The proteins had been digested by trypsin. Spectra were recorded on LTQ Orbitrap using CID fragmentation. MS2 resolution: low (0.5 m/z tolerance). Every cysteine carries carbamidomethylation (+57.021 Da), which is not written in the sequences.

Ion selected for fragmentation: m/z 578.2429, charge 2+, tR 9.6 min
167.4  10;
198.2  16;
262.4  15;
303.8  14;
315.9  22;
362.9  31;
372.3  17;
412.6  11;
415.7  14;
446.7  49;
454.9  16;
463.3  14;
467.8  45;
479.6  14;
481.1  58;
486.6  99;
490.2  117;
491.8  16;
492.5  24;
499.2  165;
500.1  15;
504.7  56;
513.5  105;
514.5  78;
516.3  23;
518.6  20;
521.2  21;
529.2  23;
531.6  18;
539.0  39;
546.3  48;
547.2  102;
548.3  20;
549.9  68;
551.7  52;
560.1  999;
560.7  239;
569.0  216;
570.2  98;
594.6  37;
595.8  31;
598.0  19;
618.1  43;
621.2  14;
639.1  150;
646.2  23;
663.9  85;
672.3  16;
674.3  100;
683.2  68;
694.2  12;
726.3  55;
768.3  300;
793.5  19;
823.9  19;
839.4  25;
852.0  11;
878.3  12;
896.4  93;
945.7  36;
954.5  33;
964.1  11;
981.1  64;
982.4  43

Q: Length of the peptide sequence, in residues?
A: Residues: 11.

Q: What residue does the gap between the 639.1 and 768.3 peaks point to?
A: They sit 129.2 apart, and that matches glutamate (E) (residue mass 129.0).

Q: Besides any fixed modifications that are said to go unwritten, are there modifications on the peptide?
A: Yes, modified as follows: oxidation on M7.

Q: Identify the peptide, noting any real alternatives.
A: GTTGAEM[Oxidation]GMER
ID confidence: highly likely, 90%
Other possibilities: GTTGAEMGM[Oxidation]ER (less likely, 5%)
The peaks do not settle the modification site.

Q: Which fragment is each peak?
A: 639.1 is y5 | 768.3 is y6 | 896.4 is y8 | 549.9 is y10^2+ | 663.9 is b7 | 981.1 is b10 | 490.2 is y9-18^2+ | 646.2 is b7-18 | 499.2 is y9^2+ or b6-18 | 569.0 is prec-18^2+

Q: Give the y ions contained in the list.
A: y5, y6, y8 and y10.

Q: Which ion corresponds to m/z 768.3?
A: The ion y6 gives the peak at m/z 768.3; it corresponds to the last 6 residues (EMGMER), charge 1+.